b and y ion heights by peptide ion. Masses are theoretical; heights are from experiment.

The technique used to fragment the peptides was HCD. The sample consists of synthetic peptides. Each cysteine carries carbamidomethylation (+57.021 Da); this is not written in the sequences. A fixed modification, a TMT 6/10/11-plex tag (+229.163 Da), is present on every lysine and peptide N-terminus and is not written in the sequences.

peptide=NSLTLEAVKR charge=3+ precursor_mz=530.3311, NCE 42
175.12:980 y1+
266.69:40 y2++
316.23:140 y3++
344.21:270 b1+
351.74:1000 y4++
416.27:70 y5++
431.25:590 b2+
472.81:110 y6++
523.33:140 y7++
532.38:60 y2+
544.33:570 b3+
579.87:130 y8++
623.39:250 y9++
631.45:70 y3+
645.38:810 b4+
702.48:150 y4+
707.94:430 b9++
758.46:310 b5+
831.52:160 y5+
887.50:300 b6+
944.61:90 y6+
958.54:160 b7+
1045.66:140 y7+
1057.61:80 b8+
1158.74:30 y8+
1245.77:40 y9+

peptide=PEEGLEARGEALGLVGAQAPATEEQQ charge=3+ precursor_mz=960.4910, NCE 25
147.08:40 y1+
275.14:40 y2+
404.18:10 y3+
556.30:10 b8++
634.27:20 y5+
649.33:30 b10++
684.85:30 b11++
741.39:110 b12++
769.90:40 b13++
802.36:340 y7+
826.45:190 b14++
873.39:120 y8+
875.98:370 b15++
884.46:20 b6+
904.49:60 b16++
940.01:170 b17++
955.49:20 b7+
1001.45:30 y9+
1004.04:430 b18++
1039.56:1000 b19++
1088.08:20 b20++
1123.60:150 b21++
1129.51:80 y11+
1174.13:90 b22++
1238.65:130 b23++
1303.17:180 b24++
1367.20:70 b25++

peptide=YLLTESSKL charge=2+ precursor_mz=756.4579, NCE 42
393.23:1000 b1+
489.36:140 y2+
506.32:650 b2+
576.39:130 y3+
619.40:310 b3+
663.42:210 y4+
690.91:20 b8++
720.45:120 b4+
792.47:100 y5+
849.49:130 b5+
893.51:180 y6+
936.52:60 b6+
1006.60:120 y7+
1023.56:20 b7+
1119.68:60 y8+

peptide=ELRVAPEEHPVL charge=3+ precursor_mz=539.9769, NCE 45
132.10:20 y1+
231.17:140 y2+
314.70:150 b3++
328.22:80 y3+
359.21:180 b1+
364.24:40 b4++
399.76:180 b5++
448.28:90 b6++
472.30:70 b2+
512.80:770 b7++
577.32:1000 b8++
628.40:50 b3+
645.85:150 b9++
727.47:10 b4+
798.50:40 b5+
1024.60:160 b7+
1153.64:170 b8+

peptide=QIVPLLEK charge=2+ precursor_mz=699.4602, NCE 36
358.23:530 b1+
376.28:220 y1+
414.77:20 y5++
471.31:640 b2+
505.32:160 y2+
570.38:750 b3+
618.40:140 y3+
667.43:20 b4+
731.49:50 y4+
780.52:80 b5+
828.54:1000 y5+
893.60:50 b6+
927.61:220 y6+
1022.64:50 b7+
1040.69:140 y7+

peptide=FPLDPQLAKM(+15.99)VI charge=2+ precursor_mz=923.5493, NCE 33
377.24:679 b1+
474.29:19 b2+
572.85:19 y8++
587.38:57 b3+
702.40:1000 b4+
734.95:113 b9++
735.43:170 y11++
806.50:38 y5+
808.47:76 b10++
858.00:94 b11++
919.58:19 y6+
927.51:19 b6+
1040.60:38 b7+
1111.63:19 b8+
1144.70:340 y8+
1469.86:132 y11+